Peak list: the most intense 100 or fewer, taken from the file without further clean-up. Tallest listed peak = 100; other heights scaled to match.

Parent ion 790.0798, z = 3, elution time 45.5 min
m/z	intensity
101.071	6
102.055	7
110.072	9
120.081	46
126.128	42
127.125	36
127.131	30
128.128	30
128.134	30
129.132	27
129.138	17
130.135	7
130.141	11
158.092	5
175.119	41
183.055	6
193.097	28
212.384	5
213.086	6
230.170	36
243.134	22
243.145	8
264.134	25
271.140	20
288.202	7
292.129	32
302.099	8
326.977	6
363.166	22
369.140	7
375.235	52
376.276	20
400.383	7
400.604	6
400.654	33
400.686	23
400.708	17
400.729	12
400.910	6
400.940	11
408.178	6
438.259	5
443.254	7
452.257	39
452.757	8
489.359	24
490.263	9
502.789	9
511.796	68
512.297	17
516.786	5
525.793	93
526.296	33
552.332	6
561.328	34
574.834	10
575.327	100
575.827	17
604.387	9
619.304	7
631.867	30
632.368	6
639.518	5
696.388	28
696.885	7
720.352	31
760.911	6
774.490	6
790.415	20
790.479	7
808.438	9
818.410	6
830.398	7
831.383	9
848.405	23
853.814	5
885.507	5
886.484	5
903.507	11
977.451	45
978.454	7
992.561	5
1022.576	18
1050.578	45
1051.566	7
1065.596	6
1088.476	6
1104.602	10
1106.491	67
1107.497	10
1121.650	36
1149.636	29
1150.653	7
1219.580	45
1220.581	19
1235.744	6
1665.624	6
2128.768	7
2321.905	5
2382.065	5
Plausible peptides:
1) [+229.1629]-RLESTSFVIEEQTEDSIR, probability 0.99
Chemical formula: C98[13C]4H167N26[15N]O37; Precursor error: +2.3 ppm; Bond coverage: 12 of 17; From protein: Interferon alpha/beta receptor 2 (Ifnar2, M0R8H7); Protein positions: 168-185; Measured neutral mass: 2367.218 Da
Ions assigned:
m/z 175.119: y1 +R
m/z 288.202: y2 +I
m/z 375.235: y3 +S
m/z 490.263: y4 +D
m/z 619.304: y5 +E
m/z 720.352: y6 +T
m/z 848.405: y7 +Q
m/z 977.451: y8 +E
m/z 1106.491: y9 +E
m/z 1219.580: y10 +I
m/z 903.507: b6
m/z 452.257: b6(2+)
m/z 1050.578: b7 +F
m/z 525.793: b7(2+)
m/z 1149.636: b8 +V
m/z 575.327: b8(2+)
m/z 631.867: b9(2+) +I
m/z 696.388: b10(2+) +E
m/z 760.911: b11(2+) +E
m/z 158.092: y1-NH3
m/z 830.398: y7-H2O
m/z 831.383: y7-NH3
m/z 1088.476: y9-H2O
m/z 885.507: b6-H2O
m/z 886.484: b6-NH3
m/z 443.254: b6-H2O(2+)
m/z 516.786: b7-H2O(2+)
m/z 1022.576: a7
m/z 1121.650: a8
m/z 243.134: internal-LE
m/z 101.071: immonium Q
m/z 102.055: immonium E
m/z 120.081: immonium F
m/z 230.170: whole tag
m/z 126.128: reporter
m/z 127.125: reporter
m/z 127.131: reporter
m/z 128.128: reporter
m/z 128.134: reporter
m/z 129.132: reporter
m/z 129.138: reporter
m/z 130.135: reporter
m/z 130.141: reporter
m/z 452.757: b6(2+) 13C
m/z 526.296: b7(2+) 13C
m/z 575.827: b8(2+) 13C
m/z 632.368: b9(2+) 13C
m/z 696.885: b10(2+) 13C
m/z 978.454: y8 13C
m/z 1107.497: y9 13C
m/z 1220.581: y10 13C

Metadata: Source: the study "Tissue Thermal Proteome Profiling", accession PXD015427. Organism: Rattus norvegicus. Cleavage enzyme: trypsin. The instrument was Q Exactive, and the fragmentation method was HCD.